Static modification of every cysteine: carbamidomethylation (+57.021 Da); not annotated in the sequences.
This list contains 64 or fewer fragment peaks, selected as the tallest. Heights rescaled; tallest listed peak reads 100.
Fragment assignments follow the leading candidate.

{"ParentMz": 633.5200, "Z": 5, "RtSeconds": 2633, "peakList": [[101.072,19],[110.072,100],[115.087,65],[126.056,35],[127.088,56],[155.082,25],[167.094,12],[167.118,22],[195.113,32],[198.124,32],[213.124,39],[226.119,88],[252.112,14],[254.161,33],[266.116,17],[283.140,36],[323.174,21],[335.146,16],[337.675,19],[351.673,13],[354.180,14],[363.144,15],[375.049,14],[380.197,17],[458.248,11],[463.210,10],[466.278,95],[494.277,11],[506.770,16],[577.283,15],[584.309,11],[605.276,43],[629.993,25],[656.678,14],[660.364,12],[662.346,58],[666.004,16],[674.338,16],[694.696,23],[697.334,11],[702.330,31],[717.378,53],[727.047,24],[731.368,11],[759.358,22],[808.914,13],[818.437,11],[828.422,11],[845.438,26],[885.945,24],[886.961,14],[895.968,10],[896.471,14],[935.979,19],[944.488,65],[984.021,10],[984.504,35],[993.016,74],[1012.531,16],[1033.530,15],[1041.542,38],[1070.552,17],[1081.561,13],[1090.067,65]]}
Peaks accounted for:
Imm-Q	101.072
Imm-H	110.072
int GP-CO	127.088
int GP	155.082
y2-H2O	195.113
a2	198.124
y2	213.124
b2	226.119
int GGH	252.112
int RP	254.161
b3-NH3	266.116
b3	283.140
int PPQ	323.174
int PQQ	354.180
b4	380.197
y4	466.278
y11++	584.309
int PQQGGH	605.276
y18+++	629.993
y6	660.364
y19+++	662.346
b20+++	666.004
y20+++	694.696
y7	717.378
y21+++	727.047
y8	845.438
y17++	895.968
y17++ 13C	896.471
y18-NH3++	935.979
y18++	944.488
y19-NH3++	984.504
y19++	993.016
y20++	1041.542
y10	1070.552
y21-NH3++	1081.561
y21++	1090.067
Putative IDs:
1. PQGPPQQGGHPPPPQGRPQGPPQQGGHPRPP selected as M+1, very weak
2. PQGPPQQ(+0.98)GGHPPPPQGRPQGPPQQGGHPRPP, very weak
3. PQGPPQ(+0.98)QGGHPPPPQGRPQGPPQQGGHPRPP, very weak
Protein's organism: Homo sapiens | Neutral mass: 3162.564 Da (M+1 peak)

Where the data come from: Taxonomy: Homo sapiens. Experimental condition: material: induced sputum supernatant. Method used for fragmentation: HCD.